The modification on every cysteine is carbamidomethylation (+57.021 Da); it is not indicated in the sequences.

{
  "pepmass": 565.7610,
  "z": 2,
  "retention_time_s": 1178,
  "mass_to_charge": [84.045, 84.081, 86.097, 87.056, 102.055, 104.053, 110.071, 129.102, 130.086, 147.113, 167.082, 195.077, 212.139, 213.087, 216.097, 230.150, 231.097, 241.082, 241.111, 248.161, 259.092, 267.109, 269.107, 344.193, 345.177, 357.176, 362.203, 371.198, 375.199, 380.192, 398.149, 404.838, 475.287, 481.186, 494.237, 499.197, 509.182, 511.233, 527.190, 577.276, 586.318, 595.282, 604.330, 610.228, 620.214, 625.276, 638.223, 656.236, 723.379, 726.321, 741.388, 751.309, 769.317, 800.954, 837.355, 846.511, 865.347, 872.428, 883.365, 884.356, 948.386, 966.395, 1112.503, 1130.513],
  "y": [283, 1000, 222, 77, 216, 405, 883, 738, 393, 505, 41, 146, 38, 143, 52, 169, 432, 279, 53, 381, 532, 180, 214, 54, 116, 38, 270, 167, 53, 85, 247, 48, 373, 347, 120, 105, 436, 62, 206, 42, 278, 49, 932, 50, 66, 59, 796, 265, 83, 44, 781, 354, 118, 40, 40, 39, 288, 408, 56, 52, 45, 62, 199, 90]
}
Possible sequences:
- EEMHELNTK (confident, 99%)
Calculated mass: 1129.5074 Da; Mass error: +0.1 ppm; Source protein: Aldo-keto reductase, putative (G4LXS0); Order taken from the database: none
Interpreted peaks: 84.045 is immonium E-H2O, 84.081 is immonium K-NH3, 86.097 is immonium L/I, 87.056 is immonium N, 102.055 is a(1), 104.053 is immonium M, 110.071 is immonium H, 129.102 is y(1)-H2O, 130.086 is y(1)-NH3, 147.113 is y(1), 216.097 is NT internal, 230.150 is y(2)-H2O, 231.097 is a(2), 241.082 is b(2)-H2O, 241.111 is MH-CO internal, 248.161 is y(2), 259.092 is b(2), 267.109 is HE internal, 269.107 is MH internal, 344.193 is y(3)-H2O, 345.177 is y(3)-NH3, 357.176 is ELN internal, 362.203 is y(3), 371.198 is y(6)(2+), 380.192 is HEL internal, 398.149 is EMH internal, 475.287 is y(4), 494.237 is HELN internal, 499.197 is a(4), 509.182 is b(4)-H2O, 511.233 is MHEL internal, 527.190 is b(4), 586.318 is y(5)-H2O, 604.330 is y(5), 638.223 is b(5)-H2O, 656.236 is b(5), 723.379 is y(6)-H2O, 741.388 is y(6), 751.309 is b(6)-H2O, 769.317 is b(6), 865.347 is b(7)-H2O, 872.428 is y(7), 883.365 is b(7), 966.395 is b(8)-H2O, 1130.513 is precursor

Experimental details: Source species: Schistosoma mansoni. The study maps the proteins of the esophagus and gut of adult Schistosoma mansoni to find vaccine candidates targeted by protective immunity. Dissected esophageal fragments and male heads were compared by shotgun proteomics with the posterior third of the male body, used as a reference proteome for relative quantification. Proteins were proteolysed with trypsin.